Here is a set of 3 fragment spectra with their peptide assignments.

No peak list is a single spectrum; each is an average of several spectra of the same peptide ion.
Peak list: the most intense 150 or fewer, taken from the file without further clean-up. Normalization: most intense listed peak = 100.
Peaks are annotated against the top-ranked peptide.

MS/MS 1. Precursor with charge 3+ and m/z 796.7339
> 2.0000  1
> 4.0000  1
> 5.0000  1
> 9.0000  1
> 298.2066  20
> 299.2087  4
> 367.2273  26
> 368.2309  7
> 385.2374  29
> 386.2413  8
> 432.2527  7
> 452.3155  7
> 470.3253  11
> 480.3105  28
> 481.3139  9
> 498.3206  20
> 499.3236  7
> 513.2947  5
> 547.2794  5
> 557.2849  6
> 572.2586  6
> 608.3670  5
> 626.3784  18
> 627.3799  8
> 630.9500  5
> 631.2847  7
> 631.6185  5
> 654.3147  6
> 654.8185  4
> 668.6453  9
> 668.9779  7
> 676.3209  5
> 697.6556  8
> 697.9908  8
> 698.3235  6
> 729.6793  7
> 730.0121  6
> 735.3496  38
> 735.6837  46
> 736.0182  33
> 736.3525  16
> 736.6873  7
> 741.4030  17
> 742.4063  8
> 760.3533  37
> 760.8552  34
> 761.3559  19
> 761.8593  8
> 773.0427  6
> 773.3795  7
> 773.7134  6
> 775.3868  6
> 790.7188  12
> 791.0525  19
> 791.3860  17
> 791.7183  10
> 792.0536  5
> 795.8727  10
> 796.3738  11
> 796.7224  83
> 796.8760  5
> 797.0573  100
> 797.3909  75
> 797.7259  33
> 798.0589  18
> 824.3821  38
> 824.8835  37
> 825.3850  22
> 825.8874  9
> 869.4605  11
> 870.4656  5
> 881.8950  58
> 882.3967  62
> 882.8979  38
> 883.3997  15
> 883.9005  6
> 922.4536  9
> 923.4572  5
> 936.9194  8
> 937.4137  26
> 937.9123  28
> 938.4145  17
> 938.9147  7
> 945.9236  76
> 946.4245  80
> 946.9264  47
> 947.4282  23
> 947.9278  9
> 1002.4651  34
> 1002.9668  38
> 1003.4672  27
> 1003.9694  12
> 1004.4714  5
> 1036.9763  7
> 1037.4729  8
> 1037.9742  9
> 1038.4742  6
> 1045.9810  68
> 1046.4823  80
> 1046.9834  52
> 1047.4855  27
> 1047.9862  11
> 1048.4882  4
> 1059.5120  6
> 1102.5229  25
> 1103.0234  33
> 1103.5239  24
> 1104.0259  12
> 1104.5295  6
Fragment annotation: [(432.25, "y3 +WVK"), (547.28, "y4 +D"), (676.32, "y5 +E"), (775.39, "y6 +V"), (922.45, "y7 +F"), (1059.51, "y8 +H"), (654.31, "y10(2+) +TF"), (760.35, "y12(2+) +PD"), (824.38, "y14(2+) +GA"), (881.90, "y15(2+) +D"), (945.92, "y16(2+) +Q"), (1002.47, "y17(2+) +L"), (1045.98, "y18(2+) +S"), (697.66, "y18(3+)"), (1102.52, "y19(2+) +L"), (735.35, "y19(3+)"), (773.04, "y20(3+) +L"), (298.21, "b3 +ALL"), (385.24, "b4 +S"), (498.32, "b5 +L"), (626.38, "b6 +Q"), (741.40, "b7 +D"), (869.46, "b9 +GA"), (936.92, "y16-18(2+)"), (937.41, "y16-17(2+)"), (1036.98, "y18-18(2+)"), (367.23, "b4-18"), (480.31, "b5-18"), (608.37, "b6-18"), (470.33, "a5"), (790.72, "parent-18(3+)"), (796.72, "parent(3+)"), (299.21, "b3 isotope"), (368.23, "b4-18 isotope"), (386.24, "b4 isotope"), (481.31, "b5-18 isotope"), (499.32, "b5 isotope"), (627.38, "b6 isotope"), (654.82, "y10(2+) isotope"), (697.99, "y18(3+) isotope"), (698.32, "y18(3+) 2nd isotope"), (735.68, "y19(3+) isotope"), (736.02, "y19(3+) 2nd isotope"), (736.35, "y19(3+) 3rd isotope"), (742.41, "b7 isotope"), (760.86, "y12(2+) isotope"), (761.36, "y12(2+) 2nd isotope"), (761.86, "y12(2+) 3rd isotope"), (773.38, "y20(3+) isotope"), (773.71, "y20(3+) 2nd isotope"), (791.05, "parent-18(3+) isotope"), (791.39, "parent-18(3+) 2nd isotope"), (791.72, "parent-18(3+) 3rd isotope"), (797.06, "parent(3+) isotope"), (797.39, "parent(3+) 2nd isotope"), (797.73, "parent(3+) 3rd isotope"), (824.88, "y14(2+) isotope"), (825.39, "y14(2+) 2nd isotope"), (825.89, "y14(2+) 3rd isotope"), (870.47, "b9 isotope"), (882.40, "y15(2+) isotope"), (882.90, "y15(2+) 2nd isotope"), (883.40, "y15(2+) 3rd isotope"), (923.46, "y7 isotope"), (937.91, "y16-17(2+) isotope"), (938.41, "y16-17(2+) 2nd isotope"), (938.91, "y16-17(2+) 3rd isotope"), (946.42, "y16(2+) isotope"), (946.93, "y16(2+) 2nd isotope"), (947.43, "y16(2+) 3rd isotope"), (1002.97, "y17(2+) isotope"), (1003.47, "y17(2+) 2nd isotope"), (1003.97, "y17(2+) 3rd isotope"), (1037.47, "y18-18(2+) isotope"), (1037.97, "y18-18(2+) 2nd isotope"), (1038.47, "y18-18(2+) 3rd isotope"), (1046.48, "y18(2+) isotope"), (1046.98, "y18(2+) 2nd isotope"), (1047.49, "y18(2+) 3rd isotope"), (1103.02, "y19(2+) isotope"), (1103.52, "y19(2+) 2nd isotope"), (1104.03, "y19(2+) 3rd isotope")]
Match: ALLSLQDGAPDTFHFVEDWVK - 99%
Intensity explained: 92%

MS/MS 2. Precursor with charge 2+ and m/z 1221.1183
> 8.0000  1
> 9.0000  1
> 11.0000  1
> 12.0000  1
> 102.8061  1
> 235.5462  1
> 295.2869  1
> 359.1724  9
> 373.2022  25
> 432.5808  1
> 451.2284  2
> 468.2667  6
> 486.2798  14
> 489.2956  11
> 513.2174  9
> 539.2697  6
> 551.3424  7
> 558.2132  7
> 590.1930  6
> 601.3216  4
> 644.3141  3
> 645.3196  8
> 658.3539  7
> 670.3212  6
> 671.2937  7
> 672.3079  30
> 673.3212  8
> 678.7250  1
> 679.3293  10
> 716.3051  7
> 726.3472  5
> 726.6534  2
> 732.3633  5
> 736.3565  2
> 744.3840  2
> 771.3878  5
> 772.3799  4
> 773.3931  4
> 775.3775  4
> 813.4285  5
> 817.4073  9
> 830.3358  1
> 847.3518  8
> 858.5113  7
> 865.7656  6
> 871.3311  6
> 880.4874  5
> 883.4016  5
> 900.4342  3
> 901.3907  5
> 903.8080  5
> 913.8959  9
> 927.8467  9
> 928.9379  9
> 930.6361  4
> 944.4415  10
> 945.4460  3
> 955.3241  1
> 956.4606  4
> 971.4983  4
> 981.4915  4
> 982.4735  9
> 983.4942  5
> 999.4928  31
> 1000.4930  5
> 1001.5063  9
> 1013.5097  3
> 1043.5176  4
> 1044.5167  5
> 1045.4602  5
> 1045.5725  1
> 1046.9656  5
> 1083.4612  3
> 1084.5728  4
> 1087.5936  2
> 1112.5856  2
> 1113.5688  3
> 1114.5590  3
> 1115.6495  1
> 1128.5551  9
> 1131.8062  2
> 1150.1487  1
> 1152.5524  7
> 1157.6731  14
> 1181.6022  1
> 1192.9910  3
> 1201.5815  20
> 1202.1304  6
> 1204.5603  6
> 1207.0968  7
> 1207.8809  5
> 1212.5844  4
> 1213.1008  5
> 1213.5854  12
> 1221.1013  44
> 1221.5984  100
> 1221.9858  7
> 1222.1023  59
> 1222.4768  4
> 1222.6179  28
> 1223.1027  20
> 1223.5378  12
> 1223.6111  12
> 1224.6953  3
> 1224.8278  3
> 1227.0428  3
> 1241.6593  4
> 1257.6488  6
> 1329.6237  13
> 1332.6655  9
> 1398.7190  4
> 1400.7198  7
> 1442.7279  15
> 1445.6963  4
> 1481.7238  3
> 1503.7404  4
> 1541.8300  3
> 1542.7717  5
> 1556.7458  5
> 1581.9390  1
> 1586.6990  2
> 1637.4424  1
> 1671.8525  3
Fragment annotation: [(373.20, "y3 +PEK"), (486.28, "y4 +L"), (601.32, "y5 +D"), (944.44, "y8 +EDV"), (1043.52, "y9 +V"), (1201.58, "y11 +GT"), (1329.62, "y12 +Q"), (1442.73, "y13 +I"), (1541.83, "y14 +V"), (672.31, "b7"), (771.39, "b8 +V"), (900.43, "b9 +E"), (999.49, "b10 +V"), (1112.59, "b11 +I"), (1398.72, "b14 +QGT"), (468.27, "y4-18"), (883.40, "b9-17"), (981.49, "b10-18"), (982.47, "b10-17"), (644.31, "a7"), (971.50, "a10"), (1084.57, "a11"), (1212.58, "parent-17(2+)"), (1221.10, "parent(2+)"), (673.32, "b7 isotope"), (772.38, "b8 isotope"), (773.39, "b8 2nd isotope"), (945.45, "y8 isotope"), (1000.49, "b10 isotope"), (1044.52, "y9 isotope"), (1213.10, "parent-17(2+) isotope"), (1213.59, "parent-17(2+) 2nd isotope"), (1221.60, "parent(2+) isotope"), (1222.10, "parent(2+) 2nd isotope"), (1222.62, "parent(2+) 3rd isotope")]
Match: AN[+0.9840]GVTDIVEVIQGTVEDVDLPEK - 99%
Intensity explained: 53%

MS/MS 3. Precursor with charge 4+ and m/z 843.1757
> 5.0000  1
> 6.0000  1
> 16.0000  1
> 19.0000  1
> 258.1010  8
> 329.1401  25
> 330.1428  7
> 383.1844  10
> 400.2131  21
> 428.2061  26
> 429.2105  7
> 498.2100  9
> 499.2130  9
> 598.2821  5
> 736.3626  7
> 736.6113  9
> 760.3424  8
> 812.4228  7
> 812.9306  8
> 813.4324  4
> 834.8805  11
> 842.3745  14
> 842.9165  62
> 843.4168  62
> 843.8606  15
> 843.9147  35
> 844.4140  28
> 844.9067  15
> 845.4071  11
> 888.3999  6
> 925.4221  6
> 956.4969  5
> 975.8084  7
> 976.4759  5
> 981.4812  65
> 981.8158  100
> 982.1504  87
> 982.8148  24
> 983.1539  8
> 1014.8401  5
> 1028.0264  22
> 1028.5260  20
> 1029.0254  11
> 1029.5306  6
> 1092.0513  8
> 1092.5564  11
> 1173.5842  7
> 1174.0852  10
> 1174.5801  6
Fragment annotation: [(812.42, "y14(2+)"), (1028.03, "y19(2+)"), (1092.05, "y20(2+) +Q"), (1173.58, "y21(2+) +Y"), (981.48, "y27(3+)"), (258.10, "b3 +AGE"), (329.14, "b4 +A"), (428.21, "b5 +V"), (925.42, "b10"), (400.21, "y3-17"), (498.21, "internal PVDGE"), (330.14, "b4 isotope"), (429.21, "b5 isotope"), (812.93, "y14(2+) isotope"), (813.43, "y14(2+) 2nd isotope"), (981.82, "y27(3+) isotope"), (982.15, "y27(3+) 2nd isotope"), (1028.53, "y19(2+) isotope"), (1029.03, "y19(2+) 2nd isotope"), (1029.53, "y19(2+) 3rd isotope"), (1092.56, "y20(2+) isotope"), (1174.09, "y21(2+) isotope"), (1174.58, "y21(2+) 2nd isotope")]
Match: AGEAVPVDGEVYQGSSTVTIEHLTGETKPLER - 90%
Intensity explained: 57%

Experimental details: Sample from Zea mays. Ions fragmented via CID.